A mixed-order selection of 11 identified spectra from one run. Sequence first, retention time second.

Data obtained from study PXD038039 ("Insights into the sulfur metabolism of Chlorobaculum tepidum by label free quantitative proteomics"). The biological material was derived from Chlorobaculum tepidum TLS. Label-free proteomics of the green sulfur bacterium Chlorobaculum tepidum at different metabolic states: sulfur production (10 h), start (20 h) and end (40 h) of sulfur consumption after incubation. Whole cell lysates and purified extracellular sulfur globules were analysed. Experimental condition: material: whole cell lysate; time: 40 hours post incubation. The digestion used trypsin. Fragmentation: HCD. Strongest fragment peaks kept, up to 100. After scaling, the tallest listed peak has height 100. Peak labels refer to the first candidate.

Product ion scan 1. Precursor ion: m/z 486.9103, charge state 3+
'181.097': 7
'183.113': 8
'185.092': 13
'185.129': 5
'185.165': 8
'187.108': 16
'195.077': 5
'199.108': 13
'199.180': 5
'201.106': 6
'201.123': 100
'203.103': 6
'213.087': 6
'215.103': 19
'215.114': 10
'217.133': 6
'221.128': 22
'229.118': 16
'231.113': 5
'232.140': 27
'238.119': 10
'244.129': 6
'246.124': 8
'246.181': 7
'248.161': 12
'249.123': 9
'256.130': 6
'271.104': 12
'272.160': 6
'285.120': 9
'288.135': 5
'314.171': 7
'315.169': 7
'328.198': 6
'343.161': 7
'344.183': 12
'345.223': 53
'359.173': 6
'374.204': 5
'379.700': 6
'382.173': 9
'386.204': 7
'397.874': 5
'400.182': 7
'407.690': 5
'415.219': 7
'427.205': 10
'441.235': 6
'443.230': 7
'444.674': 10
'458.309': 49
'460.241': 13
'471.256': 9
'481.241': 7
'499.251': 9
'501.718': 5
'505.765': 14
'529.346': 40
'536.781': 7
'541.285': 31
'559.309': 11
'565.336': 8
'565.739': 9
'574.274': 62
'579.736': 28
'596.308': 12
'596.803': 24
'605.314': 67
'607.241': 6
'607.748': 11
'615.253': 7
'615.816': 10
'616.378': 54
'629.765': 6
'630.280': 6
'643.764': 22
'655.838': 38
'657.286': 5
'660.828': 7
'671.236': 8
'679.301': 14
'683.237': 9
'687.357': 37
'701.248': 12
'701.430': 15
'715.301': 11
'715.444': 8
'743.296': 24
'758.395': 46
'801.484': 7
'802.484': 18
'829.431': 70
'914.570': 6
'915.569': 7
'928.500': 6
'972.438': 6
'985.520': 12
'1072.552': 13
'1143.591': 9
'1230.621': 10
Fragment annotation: y(2) +HD (271.104), y(3) +R (427.205), y(4) +F (574.274), y(5) +I (687.357), y(5)^2 (344.183), y(6) +A (758.395), y(6)^2 (379.700), y(7) +A (829.431), y(7)^2 (415.219), y(8) +V (928.500), y(9) +G (985.520), y(10) +S (1072.552), y(10)^2 (536.781), y(11) +A (1143.591), y(12) +S (1230.621), y(12)^2 (615.816), y(13)^3 +P (443.230), a(2) (201.106), a(3) (288.135), internal PSA-H2O (238.119), internal SGV (244.129), internal PSA (256.130), internal ASGV (315.169), internal PSAS (343.161), internal PSASG (400.182), internal FRH (441.235), internal PSASGV (499.251)
Ranking:
1) MPSASGVAAIFRHD, secure, 99%
Eluted at 122.0 min

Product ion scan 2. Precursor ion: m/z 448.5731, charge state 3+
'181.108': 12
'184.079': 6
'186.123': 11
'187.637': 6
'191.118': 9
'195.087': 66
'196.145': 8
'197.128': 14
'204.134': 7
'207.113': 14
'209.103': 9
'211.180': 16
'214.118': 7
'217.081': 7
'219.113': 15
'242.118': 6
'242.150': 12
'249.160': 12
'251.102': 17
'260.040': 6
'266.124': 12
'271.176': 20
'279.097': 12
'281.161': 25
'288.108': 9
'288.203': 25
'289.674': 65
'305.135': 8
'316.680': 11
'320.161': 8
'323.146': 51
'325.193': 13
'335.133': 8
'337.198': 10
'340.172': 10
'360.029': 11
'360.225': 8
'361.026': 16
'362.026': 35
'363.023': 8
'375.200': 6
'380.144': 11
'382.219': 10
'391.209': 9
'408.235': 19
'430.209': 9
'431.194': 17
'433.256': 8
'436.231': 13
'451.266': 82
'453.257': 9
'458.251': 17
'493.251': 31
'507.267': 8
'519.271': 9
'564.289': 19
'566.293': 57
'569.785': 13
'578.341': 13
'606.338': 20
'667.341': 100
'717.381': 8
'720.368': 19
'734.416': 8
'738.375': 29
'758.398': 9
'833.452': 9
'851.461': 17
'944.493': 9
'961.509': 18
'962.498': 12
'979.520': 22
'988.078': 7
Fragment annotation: y(2) +IR (288.203), y(3) +Y (451.266), y(4) +D (566.293), y(5) +T (667.341), y(6) +A (738.375), y(7) +I (851.461), y(8) +Q (979.520), b(5) (493.251), b(6) +I (606.338), y(2)-NH3 (271.176), y(3)-H2O (433.256), y(6)-H2O (720.368), y(7)-H2O (833.452), y(8)-H2O (961.509), y(8)-NH3 (962.498), a(6) (578.341), internal GHQ (323.146), internal TDY (380.144), internal LGHQ (436.231)
Ranking:
1) GLGHQIATDYIR, secure, 99%
Eluted at 99.1 min

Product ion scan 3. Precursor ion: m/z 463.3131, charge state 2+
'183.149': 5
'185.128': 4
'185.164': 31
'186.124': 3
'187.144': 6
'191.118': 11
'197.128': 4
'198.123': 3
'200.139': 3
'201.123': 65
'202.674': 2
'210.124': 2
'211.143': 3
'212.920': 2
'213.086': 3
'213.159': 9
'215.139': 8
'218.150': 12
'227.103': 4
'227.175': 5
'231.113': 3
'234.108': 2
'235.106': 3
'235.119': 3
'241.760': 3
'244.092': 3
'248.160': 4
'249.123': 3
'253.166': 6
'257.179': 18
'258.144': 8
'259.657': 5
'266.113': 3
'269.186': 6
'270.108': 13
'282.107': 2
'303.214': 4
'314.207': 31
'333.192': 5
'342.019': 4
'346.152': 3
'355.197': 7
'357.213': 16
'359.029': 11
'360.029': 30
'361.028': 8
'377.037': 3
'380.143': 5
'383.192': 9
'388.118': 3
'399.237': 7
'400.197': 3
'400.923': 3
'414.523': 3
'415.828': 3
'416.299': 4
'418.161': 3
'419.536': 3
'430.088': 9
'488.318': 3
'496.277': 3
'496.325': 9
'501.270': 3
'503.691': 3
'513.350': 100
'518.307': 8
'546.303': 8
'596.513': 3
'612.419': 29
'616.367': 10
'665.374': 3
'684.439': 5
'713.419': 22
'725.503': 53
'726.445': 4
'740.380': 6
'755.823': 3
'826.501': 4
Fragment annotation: y(2) +KR (303.214), y(3) +I (416.299), y(4) +P (513.350), y(4)^2 (257.179), y(5) +V (612.419), y(6) +L (725.503), b(2) +SL (201.123), b(3) +L (314.207), y(4)-NH3 (496.325), internal PI-CO (183.149), internal LV-CO (185.164), internal VP (197.128), internal PI (211.143), internal LV (213.159), internal LL (227.175)
Ranking:
1) SLLVPIKR, secure, 99%
Eluted at 95.0 min

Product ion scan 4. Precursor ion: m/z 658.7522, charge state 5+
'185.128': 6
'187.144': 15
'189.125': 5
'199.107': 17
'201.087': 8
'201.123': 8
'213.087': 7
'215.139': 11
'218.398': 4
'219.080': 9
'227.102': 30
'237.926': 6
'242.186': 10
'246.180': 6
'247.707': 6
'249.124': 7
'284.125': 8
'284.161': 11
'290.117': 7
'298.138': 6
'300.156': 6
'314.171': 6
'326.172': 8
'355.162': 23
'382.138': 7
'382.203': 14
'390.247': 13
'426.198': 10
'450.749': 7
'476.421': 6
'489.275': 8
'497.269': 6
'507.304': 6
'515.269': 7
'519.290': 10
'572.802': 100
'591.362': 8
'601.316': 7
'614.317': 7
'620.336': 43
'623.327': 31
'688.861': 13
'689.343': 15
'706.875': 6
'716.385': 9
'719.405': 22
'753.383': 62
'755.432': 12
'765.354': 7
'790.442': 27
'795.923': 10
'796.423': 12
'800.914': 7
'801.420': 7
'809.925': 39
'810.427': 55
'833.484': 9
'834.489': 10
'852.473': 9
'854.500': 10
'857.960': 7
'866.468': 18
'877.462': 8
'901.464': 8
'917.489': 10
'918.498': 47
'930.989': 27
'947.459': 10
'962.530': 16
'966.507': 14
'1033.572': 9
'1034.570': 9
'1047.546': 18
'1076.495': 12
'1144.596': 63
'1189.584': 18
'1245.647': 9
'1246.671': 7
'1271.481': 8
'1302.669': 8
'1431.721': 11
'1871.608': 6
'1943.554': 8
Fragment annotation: y(3) +SKR (390.247), y(4) +E (519.290), y(5) +T (620.336), y(6) +V (719.405), y(7) +A (790.442), y(8) +Q (918.498), y(9) +E (1047.546), y(10) +P (1144.596), y(10)^2 (572.802), y(10)^3 (382.203), y(11) +T (1245.647), y(11)^2 (623.327), b(7) (755.432), b(8) +V (854.500), b(13)^2 (688.861), b(14)^2 +E (753.383), b(15)^2 +L (809.925), b(16)^2 +L (866.468), b(17)^2 +E (930.989), b(18)^2 +A (966.507), y(8)-H2O^2 (450.749), y(9)-H2O^2 (515.269), y(11)-H2O^2 (614.317), y(13)-NH3^2 (706.875), b(3)-H2O (284.161), b(15)-H2O^2 (800.914), b(15)-NH3^2 (801.420), b(16)-NH3^2 (857.960), internal AL (185.128), internal LT-CO (187.144), internal TP (199.107), internal EA (201.087), internal SI (201.123), internal LT (215.139), internal PE (227.102), internal IK (242.186), internal LEA (314.171), internal PEV (326.172), internal PEQ (355.162), internal HDE (382.138), internal PEQA (426.198), b(15)^2+i (810.427)
Ranking:
1) TSIKPEVVVGNHDELLEALTPEQAVTESKR, secure, 99%
Eluted at 143.9 min

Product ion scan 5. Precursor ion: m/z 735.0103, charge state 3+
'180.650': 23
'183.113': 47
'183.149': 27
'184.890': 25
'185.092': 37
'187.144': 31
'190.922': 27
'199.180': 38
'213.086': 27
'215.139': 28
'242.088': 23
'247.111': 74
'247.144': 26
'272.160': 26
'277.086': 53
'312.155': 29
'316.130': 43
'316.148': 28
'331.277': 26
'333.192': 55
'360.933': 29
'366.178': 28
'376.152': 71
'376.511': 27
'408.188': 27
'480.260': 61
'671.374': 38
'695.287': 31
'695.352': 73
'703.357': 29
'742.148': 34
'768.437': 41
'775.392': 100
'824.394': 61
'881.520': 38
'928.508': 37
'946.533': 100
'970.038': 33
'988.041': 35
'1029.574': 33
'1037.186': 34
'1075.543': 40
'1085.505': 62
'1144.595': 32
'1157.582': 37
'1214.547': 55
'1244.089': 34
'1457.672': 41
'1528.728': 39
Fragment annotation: y(2) +WK (333.192), y(3) +F (480.260), y(5) +SQ (695.352), y(6) +E (824.394), y(8) +NF (1085.505), y(9) +E (1214.547), y(11) +DK (1457.672), b(2) +VM(ox) (247.111), b(3) +E (376.152), b(2)-CH4SO (183.113), b(3)-CH4SO (312.155)
Ranking:
1) VM(ox)EWLADKENFESQFWK, secure, 99%
Eluted at 142.3 min

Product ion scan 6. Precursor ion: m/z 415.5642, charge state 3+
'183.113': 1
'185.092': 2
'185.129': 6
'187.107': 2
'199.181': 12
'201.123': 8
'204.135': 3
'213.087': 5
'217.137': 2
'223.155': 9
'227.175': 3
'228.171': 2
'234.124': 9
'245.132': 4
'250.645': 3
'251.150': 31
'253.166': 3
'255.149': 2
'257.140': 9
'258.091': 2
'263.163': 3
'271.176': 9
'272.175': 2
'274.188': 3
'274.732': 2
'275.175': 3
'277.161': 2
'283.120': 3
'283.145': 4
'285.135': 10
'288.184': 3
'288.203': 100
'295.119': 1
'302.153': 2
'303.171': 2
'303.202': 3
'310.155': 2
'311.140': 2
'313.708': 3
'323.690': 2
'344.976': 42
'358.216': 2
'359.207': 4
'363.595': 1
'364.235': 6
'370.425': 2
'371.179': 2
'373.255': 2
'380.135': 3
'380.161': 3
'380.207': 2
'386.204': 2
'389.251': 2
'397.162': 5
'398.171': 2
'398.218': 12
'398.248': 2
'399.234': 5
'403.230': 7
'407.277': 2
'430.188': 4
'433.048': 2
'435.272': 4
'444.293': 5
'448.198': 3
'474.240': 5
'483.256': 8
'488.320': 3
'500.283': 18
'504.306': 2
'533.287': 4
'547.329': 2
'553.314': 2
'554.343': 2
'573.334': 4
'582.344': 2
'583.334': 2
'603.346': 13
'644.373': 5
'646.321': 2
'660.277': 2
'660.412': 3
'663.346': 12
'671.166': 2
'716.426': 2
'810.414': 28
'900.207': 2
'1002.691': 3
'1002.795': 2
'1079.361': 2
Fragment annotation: y(2) +IR (288.203), y(3) +D (403.230), y(4) +P (500.283), y(4)^2 (250.645), y(5) +Y (663.346), y(6) +F (810.414), y(7)^2 +H (474.240), b(2) +AL (185.129), b(4) +LH (435.272), b(5) +F (582.344), y(2)-NH3 (271.176), y(3)-NH3 (386.204), y(4)-NH3 (483.256), y(5)-NH3 (646.321), a(4) (407.277), a(5) (554.343), internal LLH (364.235), internal LHF (398.218), internal HFY (448.198)
Ranking:
1) ALLHFYPDIR, secure, 99%
Eluted at 131.0 min

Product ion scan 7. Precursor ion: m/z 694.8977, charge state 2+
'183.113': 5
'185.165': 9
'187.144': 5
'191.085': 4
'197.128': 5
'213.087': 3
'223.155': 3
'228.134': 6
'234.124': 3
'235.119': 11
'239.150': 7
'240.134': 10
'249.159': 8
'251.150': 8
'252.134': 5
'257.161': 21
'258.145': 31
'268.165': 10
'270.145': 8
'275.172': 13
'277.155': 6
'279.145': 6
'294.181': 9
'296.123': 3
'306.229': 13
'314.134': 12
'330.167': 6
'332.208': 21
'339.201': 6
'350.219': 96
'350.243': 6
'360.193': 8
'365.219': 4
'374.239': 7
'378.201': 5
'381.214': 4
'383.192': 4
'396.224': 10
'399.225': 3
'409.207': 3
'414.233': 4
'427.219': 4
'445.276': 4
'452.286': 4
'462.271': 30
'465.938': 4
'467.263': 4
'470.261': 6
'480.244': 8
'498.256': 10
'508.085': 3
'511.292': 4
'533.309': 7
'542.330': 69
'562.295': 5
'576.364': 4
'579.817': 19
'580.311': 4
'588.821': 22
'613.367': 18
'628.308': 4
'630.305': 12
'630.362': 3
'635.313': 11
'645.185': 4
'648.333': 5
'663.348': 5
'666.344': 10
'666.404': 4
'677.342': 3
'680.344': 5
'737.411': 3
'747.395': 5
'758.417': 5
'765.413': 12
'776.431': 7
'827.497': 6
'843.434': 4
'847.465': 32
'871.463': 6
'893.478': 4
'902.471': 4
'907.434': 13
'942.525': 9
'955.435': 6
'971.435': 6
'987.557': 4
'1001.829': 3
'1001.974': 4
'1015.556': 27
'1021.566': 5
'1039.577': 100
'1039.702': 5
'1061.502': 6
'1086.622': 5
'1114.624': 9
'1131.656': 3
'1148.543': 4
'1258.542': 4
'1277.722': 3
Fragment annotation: y(2) +QK (275.172), y(3) +V (374.239), y(4) +A (445.276), y(5) +P (542.330), y(6) +A (613.367), y(8) +TI (827.497), y(9) +D (942.525), y(10) +P (1039.577), y(11)^2 +H (588.821), b(3) +VLH (350.219), b(5) +PD (562.295), b(6) +T (663.348), b(7) +I (776.431), b(8) +A (847.465), b(10) +PA (1015.556), b(11) +V (1114.624), y(2)-H2O (257.161), y(2)-NH3 (258.145), y(10)-H2O (1021.566), y(10)-H2O^2 (511.292), y(11)-H2O^2 (579.817), y(11)-NH3^2 (580.311), b(3)-H2O (332.208), b(7)-H2O (758.417), a(2) (185.165), a(10) (987.557), internal PD (213.087), internal LH-CO (223.155), internal VQ (228.134), internal HP (235.119), internal APA (240.134), internal LH (251.150), internal PAV (268.165), internal PDT-H2O (296.123), internal PDT (314.134), internal DTI (330.167), internal APAV (339.201), internal PAVQ (396.224), internal PDTI (427.219), internal PDTIA (498.256)
Ranking:
1) VLHPDTIAPAVQK, secure, 99%
Eluted at 78.8 min

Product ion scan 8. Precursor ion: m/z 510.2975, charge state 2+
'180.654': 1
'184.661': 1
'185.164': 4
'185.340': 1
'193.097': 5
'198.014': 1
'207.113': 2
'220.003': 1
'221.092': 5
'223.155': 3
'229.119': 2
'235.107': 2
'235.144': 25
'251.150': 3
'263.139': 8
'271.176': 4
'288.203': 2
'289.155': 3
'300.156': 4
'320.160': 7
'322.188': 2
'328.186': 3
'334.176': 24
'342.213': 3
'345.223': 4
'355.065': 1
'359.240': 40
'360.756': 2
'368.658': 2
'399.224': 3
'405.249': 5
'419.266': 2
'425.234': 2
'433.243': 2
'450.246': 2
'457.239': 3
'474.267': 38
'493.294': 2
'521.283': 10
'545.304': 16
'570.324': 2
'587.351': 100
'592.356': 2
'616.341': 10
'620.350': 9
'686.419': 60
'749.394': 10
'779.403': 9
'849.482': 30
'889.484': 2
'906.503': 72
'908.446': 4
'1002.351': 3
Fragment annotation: y(2) +IR (288.203), y(3) +A (359.240), y(4) +D (474.267), y(5) +L (587.351), y(6) +V (686.419), y(7) +Y (849.482), y(8) +G (906.503), b(3) +LGY (334.176), b(4) +V (433.243), y(2)-NH3 (271.176), y(3)-NH3 (342.213), y(4)-NH3 (457.239), y(5)-NH3 (570.324), y(8)-NH3 (889.484), a(4) (405.249), internal GY-CO (193.097), internal GY (221.092), internal LD (229.119), internal YV-CO (235.144), internal YV (263.139), internal LDA (300.156), internal GYV (320.160), internal VLD (328.186), internal VLDA (399.224)
Ranking:
1) LGYVLDAIR, secure, 99%
Eluted at 120.6 min

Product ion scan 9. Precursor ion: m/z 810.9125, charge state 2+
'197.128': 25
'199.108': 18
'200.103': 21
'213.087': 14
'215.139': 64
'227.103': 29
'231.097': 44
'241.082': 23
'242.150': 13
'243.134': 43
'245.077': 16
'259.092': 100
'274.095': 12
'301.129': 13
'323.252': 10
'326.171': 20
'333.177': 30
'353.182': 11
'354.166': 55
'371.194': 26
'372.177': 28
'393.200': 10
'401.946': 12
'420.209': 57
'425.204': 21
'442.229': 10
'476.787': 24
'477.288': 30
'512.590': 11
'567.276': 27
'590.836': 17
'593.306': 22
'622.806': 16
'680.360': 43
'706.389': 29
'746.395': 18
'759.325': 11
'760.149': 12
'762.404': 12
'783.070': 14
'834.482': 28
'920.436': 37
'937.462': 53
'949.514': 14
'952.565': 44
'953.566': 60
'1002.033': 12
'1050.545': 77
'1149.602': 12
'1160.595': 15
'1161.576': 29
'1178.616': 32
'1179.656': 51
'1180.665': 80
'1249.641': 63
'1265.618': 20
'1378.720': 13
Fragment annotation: y(3) +GEK (333.177), y(4) +S (420.209), y(5) +F (567.276), y(6) +L (680.360), y(8) +QE (937.462), y(9) +I (1050.545), y(11) +AQ (1249.641), y(13)^2 +EL (746.395), b(2) +EE (259.092), b(3) +L (372.177), y(8)-NH3 (920.436), y(10)-H2O (1160.595), y(10)-NH3 (1161.576), b(2)-H2O (241.082), b(3)-H2O (354.166), b(4)-H2O (425.204), a(2) (231.097), internal AQ (200.103), internal EL-CO (215.139), internal QI (242.150), internal EL (243.134), internal IQE-H2O (353.182), internal IQE (371.194), internal ELAQ (442.229)
Ranking:
1) EELAQIQELFSGEK, secure, 99%
Eluted at 147.9 min

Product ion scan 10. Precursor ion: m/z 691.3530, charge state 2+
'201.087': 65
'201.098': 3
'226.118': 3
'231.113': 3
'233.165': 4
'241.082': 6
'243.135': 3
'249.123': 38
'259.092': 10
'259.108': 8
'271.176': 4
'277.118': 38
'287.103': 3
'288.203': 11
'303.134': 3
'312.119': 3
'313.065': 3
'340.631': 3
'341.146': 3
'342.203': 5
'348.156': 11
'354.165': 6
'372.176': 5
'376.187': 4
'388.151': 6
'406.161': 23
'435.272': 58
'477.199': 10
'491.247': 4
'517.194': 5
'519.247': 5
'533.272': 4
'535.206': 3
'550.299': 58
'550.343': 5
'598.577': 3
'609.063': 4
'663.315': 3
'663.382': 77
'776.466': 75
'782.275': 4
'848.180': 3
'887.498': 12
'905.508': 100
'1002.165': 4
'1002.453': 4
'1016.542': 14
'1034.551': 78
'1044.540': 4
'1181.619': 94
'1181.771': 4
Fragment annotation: y(2) +IR (288.203), y(3) +F (435.272), y(4) +D (550.299), y(5) +L (663.382), y(6) +L (776.466), y(7) +E (905.508), y(8) +E (1034.551), y(9) +F (1181.619), b(2) +AE (201.087), b(3) +F (348.156), b(4) +E (477.199), y(2)-NH3 (271.176), y(4)-NH3 (533.272), y(7)-H2O (887.498), y(8)-H2O (1016.542), internal EE-H2O (241.082), internal EL (243.135), internal EF-CO (249.123), internal EE (259.092), internal EF-H2O (259.108), internal EF (277.118), internal LLD (342.203), internal EEL-H2O (354.165), internal EEL (372.176), internal LDF (376.187), internal EFE-H2O (388.151), internal EFE (406.161), internal FEEL (519.247), internal EFEE (535.206)
Ranking:
1) AEFEELLDFIR, secure, 99%
Eluted at 178.8 min

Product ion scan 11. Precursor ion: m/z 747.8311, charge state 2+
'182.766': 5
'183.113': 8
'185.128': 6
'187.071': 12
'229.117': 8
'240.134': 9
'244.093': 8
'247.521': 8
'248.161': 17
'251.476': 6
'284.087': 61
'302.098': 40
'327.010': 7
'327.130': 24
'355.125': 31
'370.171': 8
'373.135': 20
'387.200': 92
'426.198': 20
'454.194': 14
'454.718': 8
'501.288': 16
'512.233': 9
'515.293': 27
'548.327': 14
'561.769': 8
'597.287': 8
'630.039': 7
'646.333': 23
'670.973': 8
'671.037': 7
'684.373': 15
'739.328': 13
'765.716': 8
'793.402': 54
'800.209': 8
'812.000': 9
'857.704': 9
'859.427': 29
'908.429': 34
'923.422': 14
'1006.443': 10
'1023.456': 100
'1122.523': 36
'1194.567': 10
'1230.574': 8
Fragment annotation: y(3) +PDR (387.200), y(4) +K (515.293), y(5) +M (646.333), y(6) +F (793.402), y(7) +D (908.429), y(7)^2 (454.718), y(8) +D (1023.456), y(8)^2 (512.233), y(9) +V (1122.523), y(9)^2 (561.769), y(10)^2 +A (597.287), b(2) +EG (187.071), b(3) +D (302.098), b(4) +A (373.135), y(3)-NH3 (370.171), b(3)-H2O (284.087), b(4)-H2O (355.125), b(5)-H2O (454.194), internal GDA (244.093)
Ranking:
1) EGDAVDDFMKPDR, secure, 99%
Eluted at 85.3 min